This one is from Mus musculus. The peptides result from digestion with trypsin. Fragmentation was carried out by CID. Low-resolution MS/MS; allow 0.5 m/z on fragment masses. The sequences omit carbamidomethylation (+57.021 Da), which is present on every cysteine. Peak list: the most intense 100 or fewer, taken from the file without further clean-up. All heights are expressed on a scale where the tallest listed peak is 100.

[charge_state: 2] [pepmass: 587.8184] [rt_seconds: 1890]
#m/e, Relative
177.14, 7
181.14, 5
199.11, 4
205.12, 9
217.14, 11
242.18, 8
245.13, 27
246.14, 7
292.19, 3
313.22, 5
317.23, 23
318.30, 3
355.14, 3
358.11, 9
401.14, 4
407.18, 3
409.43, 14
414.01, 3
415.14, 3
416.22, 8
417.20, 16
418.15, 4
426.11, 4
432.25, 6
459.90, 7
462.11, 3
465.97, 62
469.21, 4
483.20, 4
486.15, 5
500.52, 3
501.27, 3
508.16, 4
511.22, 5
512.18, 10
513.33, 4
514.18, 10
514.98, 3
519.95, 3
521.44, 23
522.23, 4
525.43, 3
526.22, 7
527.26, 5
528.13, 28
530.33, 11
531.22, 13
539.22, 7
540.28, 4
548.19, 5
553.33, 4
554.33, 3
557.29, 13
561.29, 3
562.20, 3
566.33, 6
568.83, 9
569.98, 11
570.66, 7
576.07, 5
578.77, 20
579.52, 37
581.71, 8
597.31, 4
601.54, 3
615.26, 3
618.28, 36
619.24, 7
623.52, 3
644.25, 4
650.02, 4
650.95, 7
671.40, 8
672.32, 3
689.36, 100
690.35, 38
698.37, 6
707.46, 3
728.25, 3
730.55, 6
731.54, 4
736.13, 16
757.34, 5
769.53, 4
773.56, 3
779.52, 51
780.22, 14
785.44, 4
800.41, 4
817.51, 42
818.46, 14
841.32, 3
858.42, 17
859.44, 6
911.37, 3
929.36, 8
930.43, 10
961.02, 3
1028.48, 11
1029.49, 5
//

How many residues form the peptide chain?
11 residues long.

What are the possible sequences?
DELKASVDAVK
Posterior probability: 99%

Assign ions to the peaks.
y2 at 246.14; y3 at 317.23; y4 at 432.25; y5 at 531.22; y6 at 618.28; y7 at 689.36; y8 at 817.51; y8++ at 409.43; y9 at 930.43; y9++ at 465.97; y10++ at 530.33; b2 at 245.13; b3 at 358.11; b5 at 557.29; b6 at 644.25; b8 at 858.42; b9 at 929.36; b10 at 1028.48; y7-H2O at 671.40; y8-NH3 at 800.41; y10-H2O++ at 521.44; b4-NH3 at 469.21; b5-H2O at 539.22; b9-H2O at 911.37; a2 at 217.14; precursor-H2O++ at 578.77; y6 M+1 at 619.24; y7 M+1 at 690.35; y8 M+1 at 818.46; b8 M+1 at 859.44; b10 M+1 at 1029.49

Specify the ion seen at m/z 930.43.
m/z 930.43 = y9; the last 9 residues (LKASVDAVK), charge 1+.

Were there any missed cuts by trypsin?
1 in total, after K4.

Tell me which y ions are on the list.
y2, y3, y4, y5, y6, y7, y8, y9 and y10.